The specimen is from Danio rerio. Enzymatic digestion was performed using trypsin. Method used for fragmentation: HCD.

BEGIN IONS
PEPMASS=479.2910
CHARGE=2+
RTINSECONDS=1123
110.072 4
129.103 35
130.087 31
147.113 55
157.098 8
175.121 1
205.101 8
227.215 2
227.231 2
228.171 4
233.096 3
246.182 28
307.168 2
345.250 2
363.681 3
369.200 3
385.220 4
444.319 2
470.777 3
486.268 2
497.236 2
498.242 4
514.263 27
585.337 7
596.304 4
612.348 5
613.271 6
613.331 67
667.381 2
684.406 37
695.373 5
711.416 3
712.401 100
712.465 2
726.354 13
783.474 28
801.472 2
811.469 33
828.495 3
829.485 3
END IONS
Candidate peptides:
* RVEEVVVK | 0.99
PTMs: none
Formula: C42H76N12O13
Calculated mass: 956.5655 Da
Explained intensity: 87%
Bonds covered: 6 of 7
Precursor neutral mass: 956.567 Da
Peptide ends: one end was not made by the enzyme
Order not fixed by the main ion series: V2-E3
Peak assignments: 129.10 (y1-18); 130.09 (y1-17); 147.11 (y1); 228.17 (y2-18); 246.18 (y2); 307.17 (b5^2); 345.25 (y3); 385.22 (b3); 444.32 (y4); 470.78 (precursor-17^2); 486.27 (a4); 497.24 (b4-17); 514.26 (b4); 585.34 (a5); 596.30 (b5-17); 613.33 (b5); 684.41 (a6); 695.37 (b6-17); 712.40 (b6); 783.47 (a7); 801.47 (y7); 811.47 (b7)